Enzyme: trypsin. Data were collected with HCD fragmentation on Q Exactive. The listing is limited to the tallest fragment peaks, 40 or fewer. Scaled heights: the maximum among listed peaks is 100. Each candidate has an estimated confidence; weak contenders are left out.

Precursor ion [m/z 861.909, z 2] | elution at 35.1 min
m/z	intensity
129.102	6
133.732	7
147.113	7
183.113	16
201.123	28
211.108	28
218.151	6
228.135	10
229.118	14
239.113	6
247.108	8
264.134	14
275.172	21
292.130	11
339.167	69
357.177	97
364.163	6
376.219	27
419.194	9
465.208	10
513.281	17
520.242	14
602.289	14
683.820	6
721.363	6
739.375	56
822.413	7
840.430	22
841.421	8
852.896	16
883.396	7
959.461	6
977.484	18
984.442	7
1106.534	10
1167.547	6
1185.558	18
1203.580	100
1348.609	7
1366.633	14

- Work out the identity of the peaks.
  147.11 -> y1; 218.15 -> y2; 275.17 -> y3; 376.22 -> y4; 513.28 -> y5; 739.38 -> y7; 840.43 -> y8; 977.48 -> y9; 1106.53 -> y10; 1203.58 -> y11; 602.29 -> y11^2+; 1366.63 -> y12; 683.82 -> y12^2+; 229.12 -> b2; 357.18 -> b3; 520.24 -> b4; 883.40 -> b7; 984.44 -> b8; 129.10 -> y1-18; 721.36 -> y7-18; 822.41 -> y8-18; 959.46 -> y9-18; 1185.56 -> y11-18; 1348.61 -> y12-18; 211.11 -> b2-18; 339.17 -> b3-18; 201.12 -> a2; 852.90 -> precursor-18^2+; 228.14 -> internal-VQ; 239.11 -> internal-HT; 264.13 -> internal-QY-28; 292.13 -> internal-QY; 364.16 -> internal-PEH; 465.21 -> internal-PEHT

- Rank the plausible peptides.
  EVQYPEHTPEHTGAK - 0.99